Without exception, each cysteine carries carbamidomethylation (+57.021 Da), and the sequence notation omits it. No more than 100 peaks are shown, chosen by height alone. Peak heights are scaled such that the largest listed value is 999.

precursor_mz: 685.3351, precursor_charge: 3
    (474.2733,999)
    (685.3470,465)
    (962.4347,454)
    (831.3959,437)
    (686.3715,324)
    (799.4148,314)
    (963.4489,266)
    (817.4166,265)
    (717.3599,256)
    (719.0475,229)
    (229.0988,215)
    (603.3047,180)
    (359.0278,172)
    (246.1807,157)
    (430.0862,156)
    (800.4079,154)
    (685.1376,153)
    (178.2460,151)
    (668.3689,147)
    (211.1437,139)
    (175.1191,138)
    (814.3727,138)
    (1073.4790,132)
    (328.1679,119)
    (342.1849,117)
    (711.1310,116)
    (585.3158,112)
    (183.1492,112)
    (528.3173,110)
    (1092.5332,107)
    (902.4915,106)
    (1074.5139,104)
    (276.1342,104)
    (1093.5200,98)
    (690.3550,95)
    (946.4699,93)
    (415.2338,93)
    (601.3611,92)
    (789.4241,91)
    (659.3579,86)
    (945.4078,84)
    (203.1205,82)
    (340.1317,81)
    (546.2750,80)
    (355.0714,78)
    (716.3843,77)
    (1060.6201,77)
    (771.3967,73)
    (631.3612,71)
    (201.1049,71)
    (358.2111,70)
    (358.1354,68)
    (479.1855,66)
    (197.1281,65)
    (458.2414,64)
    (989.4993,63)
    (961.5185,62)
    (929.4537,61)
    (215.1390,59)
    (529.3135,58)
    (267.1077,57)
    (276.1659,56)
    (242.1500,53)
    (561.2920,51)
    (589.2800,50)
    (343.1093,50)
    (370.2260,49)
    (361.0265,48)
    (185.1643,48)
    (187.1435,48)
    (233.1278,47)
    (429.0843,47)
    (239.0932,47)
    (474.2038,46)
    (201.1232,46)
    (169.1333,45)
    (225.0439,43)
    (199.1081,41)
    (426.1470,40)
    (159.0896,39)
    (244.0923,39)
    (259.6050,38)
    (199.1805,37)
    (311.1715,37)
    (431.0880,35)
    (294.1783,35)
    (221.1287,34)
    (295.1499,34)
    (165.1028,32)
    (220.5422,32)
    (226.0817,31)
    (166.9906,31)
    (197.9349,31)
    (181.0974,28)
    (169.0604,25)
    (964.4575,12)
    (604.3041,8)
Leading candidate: MPIFGLGTFQMNNEPMVK (almost certain, 99%)
Modifications: none
Monoisotopic mass: 2052.9835 Da
Matched intensity: 50%
Backbone bonds with an ion: 12 of 17
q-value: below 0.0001
Protein match: NADP-dependent oxidoreductase domain-containing protein (g.36223, A0A1B6FRX0)
Location: 20-37
Assignments: 183.1492 (int(PI-CO)), 201.1049 (a2), 211.1437 (int(PI)), 226.0817 (int(NE-H2O)), 229.0988 (b2), 244.0923 (int(NE)), 246.1807 (y2), 276.1342 (int(FQ)), 328.1679 (int(PMV)), 342.1849 (b3), 358.1354 (int(NNE)), 358.2111 (int(PIF)), 415.2338 (int(PIFG)), 474.2733 (y4), 528.3173 (int(PIFGL)), 546.2750 (b5), 585.3158 (y5-H2O), 603.3047 (y5), 604.3041 (y5 isotope), 631.3612 (a6), 659.3579 (b6), 716.3843 (b7), 717.3599 (y6), 799.4148 (b8-H2O), 814.3727 (y7-NH3), 817.4166 (b8), 831.3959 (y7), 945.4078 (y8-NH3), 946.4699 (b9-H2O), 962.4347 (y8), 1073.4790 (y9-NH3), 1092.5332 (b10)

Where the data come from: The sample: organism: Cuerna striata; material: spermatostyles (pooled from several males); extract: SDS-PAGE gel slice, in-gel tryptic digest; fraction: gel slice 2. Enzyme: trypsin. Spectra were acquired on Orbitrap Fusion Lumos.